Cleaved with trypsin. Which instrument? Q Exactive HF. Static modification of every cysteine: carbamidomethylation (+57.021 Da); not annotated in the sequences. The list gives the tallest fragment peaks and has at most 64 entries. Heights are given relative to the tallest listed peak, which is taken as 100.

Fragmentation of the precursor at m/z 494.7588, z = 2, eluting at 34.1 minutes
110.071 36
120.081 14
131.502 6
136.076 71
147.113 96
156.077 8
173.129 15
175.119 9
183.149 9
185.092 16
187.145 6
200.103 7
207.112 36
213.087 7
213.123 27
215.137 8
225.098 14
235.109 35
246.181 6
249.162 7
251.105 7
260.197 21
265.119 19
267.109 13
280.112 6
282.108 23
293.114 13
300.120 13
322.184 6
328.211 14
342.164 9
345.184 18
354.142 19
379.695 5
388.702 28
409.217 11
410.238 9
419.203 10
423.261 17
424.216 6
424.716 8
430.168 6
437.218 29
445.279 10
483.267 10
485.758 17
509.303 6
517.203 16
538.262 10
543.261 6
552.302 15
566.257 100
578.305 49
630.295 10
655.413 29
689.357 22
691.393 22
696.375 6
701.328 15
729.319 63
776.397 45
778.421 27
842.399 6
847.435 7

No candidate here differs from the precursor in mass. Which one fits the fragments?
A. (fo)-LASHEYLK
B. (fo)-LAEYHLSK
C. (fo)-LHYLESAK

A ((fo)-LASHEYLK).

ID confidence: strong, 85%
Fragment ions: imm. H (110.07) | imm. Y (136.08) | y1 (147.11) | b2 (213.12) | SH internal (225.10) | y2 (260.20) | EY-28 internal (265.12) | HE internal (267.11) | EY internal (293.11) | y5^2 (345.18) | SHE internal (354.14) | y6-18^2 (379.70) | y6^2 (388.70) | a4 (409.22) | b4-18 (419.20) | y3 (423.26) | y7^2 (424.22) | b4 (437.22) | precursor-18^2 (485.76) | SHEY internal (517.20) | a5 (538.26) | y4 (552.30) | b5 (566.26) | y5 (689.36) | a6 (701.33) | b6 (729.32) | y6 (776.40) | b7 (842.40) | y7 (847.44)